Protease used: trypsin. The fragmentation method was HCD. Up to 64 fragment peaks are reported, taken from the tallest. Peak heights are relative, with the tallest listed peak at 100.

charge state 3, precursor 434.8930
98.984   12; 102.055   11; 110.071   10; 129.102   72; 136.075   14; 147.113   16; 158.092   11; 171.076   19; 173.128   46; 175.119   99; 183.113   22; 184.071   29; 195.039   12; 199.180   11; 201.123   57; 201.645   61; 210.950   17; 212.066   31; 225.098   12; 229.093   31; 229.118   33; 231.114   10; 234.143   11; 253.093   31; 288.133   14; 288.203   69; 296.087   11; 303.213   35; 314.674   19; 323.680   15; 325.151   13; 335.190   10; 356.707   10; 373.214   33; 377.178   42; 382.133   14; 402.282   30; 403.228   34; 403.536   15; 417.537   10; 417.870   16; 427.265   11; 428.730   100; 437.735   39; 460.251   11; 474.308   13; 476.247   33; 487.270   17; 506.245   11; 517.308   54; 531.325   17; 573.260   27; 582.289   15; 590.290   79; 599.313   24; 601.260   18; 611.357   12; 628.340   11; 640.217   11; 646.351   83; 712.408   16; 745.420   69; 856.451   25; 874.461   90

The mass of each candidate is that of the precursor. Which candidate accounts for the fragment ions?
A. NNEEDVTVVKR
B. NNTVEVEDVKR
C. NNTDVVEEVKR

B
b and y ions matched in the spectrum: 5 for A, 13 for B and 7 for C.

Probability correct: 0.99
Peaks accounted for:
175.119 → y1
303.213 → y2
402.282 → y3
201.645 → y3++
517.308 → y4
646.351 → y5
323.680 → y5++
745.420 → y6
373.214 → y6++
874.461 → y7
437.735 → y7++
487.270 → y8++
229.093 → b2
158.092 → y1-NH3
628.340 → y5-H2O
314.674 → y5-H2O++
856.451 → y7-H2O
428.730 → y7-H2O++
212.066 → b2-NH3
173.128 → internal TV-CO
183.113 → internal TV-H2O
201.123 → internal TV
229.118 → internal VE
102.055 → imm. E